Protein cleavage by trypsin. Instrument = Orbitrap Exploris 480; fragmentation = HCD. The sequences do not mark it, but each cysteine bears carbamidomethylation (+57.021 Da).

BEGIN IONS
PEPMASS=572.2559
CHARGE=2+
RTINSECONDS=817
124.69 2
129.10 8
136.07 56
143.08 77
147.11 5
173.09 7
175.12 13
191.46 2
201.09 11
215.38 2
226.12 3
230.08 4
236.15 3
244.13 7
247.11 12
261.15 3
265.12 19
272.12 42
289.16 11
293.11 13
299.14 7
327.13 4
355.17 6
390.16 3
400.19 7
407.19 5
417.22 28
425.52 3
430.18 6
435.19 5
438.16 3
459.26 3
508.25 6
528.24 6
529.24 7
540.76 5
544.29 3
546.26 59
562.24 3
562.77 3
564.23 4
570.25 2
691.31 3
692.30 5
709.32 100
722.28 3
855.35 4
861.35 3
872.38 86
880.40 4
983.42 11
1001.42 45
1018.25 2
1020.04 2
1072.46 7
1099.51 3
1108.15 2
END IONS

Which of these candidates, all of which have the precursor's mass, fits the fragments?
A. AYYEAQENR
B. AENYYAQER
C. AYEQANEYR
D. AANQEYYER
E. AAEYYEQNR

Chosen: E (AAEYYEQNR). Tally of matched b and y ions: 5 for A, 3 for B, 2 for C, 4 for D and 13 for E.

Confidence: 99%
Labelled peaks:
* 709.32 = y5
* 872.38 = y6
* 143.08 = b2
* 546.26 = y4
* 136.07 = immonium Y
* 1001.42 = y7
* 272.12 = b3
* 417.22 = y3
* 265.12 = y4-NH3 2+
* 293.11 = int EY
* 175.12 = y1
* 201.09 = int AE
* 289.16 = y2
* 983.42 = y7-H2O
* 299.14 = int YY-CO
* 173.09 = int AE-CO
* 529.24 = y4-NH3
* 244.13 = a3
* 400.19 = y3-NH3
* 1072.46 = y8
* 528.24 = y4-H2O
* 355.17 = y5 2+
* 692.30 = y5-NH3
* 407.19 = a4
* 435.19 = b4
* 855.35 = b7
* 327.13 = int YY
* 691.31 = y5-H2O